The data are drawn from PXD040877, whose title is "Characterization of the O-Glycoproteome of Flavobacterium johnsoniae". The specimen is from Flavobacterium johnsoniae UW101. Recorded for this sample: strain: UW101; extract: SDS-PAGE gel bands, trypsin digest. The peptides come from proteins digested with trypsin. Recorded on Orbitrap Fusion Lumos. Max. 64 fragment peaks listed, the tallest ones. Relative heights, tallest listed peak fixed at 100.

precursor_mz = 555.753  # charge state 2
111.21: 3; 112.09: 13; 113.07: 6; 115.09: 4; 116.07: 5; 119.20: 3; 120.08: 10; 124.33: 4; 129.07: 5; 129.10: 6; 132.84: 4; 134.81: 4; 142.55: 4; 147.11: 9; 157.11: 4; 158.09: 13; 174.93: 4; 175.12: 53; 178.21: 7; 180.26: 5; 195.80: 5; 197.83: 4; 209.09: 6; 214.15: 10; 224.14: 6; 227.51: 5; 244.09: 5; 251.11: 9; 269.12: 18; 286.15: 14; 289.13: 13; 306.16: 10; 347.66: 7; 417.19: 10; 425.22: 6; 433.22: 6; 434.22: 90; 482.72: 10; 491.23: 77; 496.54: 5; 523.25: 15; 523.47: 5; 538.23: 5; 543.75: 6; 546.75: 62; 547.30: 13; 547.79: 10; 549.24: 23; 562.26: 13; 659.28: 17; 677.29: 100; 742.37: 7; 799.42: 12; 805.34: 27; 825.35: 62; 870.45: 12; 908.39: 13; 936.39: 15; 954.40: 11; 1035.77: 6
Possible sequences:
1) ERFEDQMR, 99%
Explained intensity: 74%; Bond coverage: 7 of 7; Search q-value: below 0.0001; From protein: Lysine--tRNA ligase (lysS, A5FIL3); Residues: 430-437; Protein's organism: Flavobacterium johnsoniae; Precursor neutral mass: 1109.491 Da; Residues the ladder does not order: none
Peak assignments:
111.21: 3 "unknown"; 112.09: 13 "imm(R-NH3)"; 113.07: 6 "unknown"; 115.09: 4 "unknown"; 116.07: 5 "unknown"; 119.20: 3 "unknown"; 120.08: 10 "imm(F)"; 124.33: 4 "unknown"; 129.07: 5 "unknown"; 129.10: 6 "unknown"; 132.84: 4 "unknown"; 134.81: 4 "unknown"; 142.55: 4 "unknown"; 147.11: 9 "unknown"; 157.11: 4 "y1-H2O"; 158.09: 13 "y1-NH3"; 174.93: 4 "unknown"; 175.12: 53 "y1"; 178.21: 7 "unknown"; 180.26: 5 "unknown"; 195.80: 5 "unknown"; 197.83: 4 "unknown"; 209.09: 6 "unknown"; 214.15: 10 "unknown"; 224.14: 6 "unknown"; 227.51: 5 "unknown"; 244.09: 5 "DQ internal"; 251.11: 9 "unknown"; 269.12: 18 "b2-NH3"; 286.15: 14 "b2"; 289.13: 13 "y2-NH3"; 306.16: 10 "y2"; 347.66: 7 "unknown"; 417.19: 10 "y3-NH3"; 425.22: 6 "unknown"; 433.22: 6 "b3"; 434.22: 90 "y3"; 482.72: 10 "y7-NH3^2"; 491.23: 77 "y7^2"; 496.54: 5 "unknown"; 523.25: 15 "unknown"; 523.47: 5 "unknown"; 538.23: 5 "unknown"; 543.75: 6 "unknown"; 546.75: 62 "precursor-H2O^2"; 547.30: 13 "unknown"; 547.79: 10 "unknown"; 549.24: 23 "y4"; 562.26: 13 "b4"; 659.28: 17 "b5-H2O"; 677.29: 100 "b5"; 742.37: 7 "unknown"; 799.42: 12 "unknown"; 805.34: 27 "b6"; 825.35: 62 "y6"; 870.45: 12 "unknown"; 908.39: 13 "a7"; 936.39: 15 "b7"; 954.40: 11 "unknown"; 1035.77: 6 "unknown"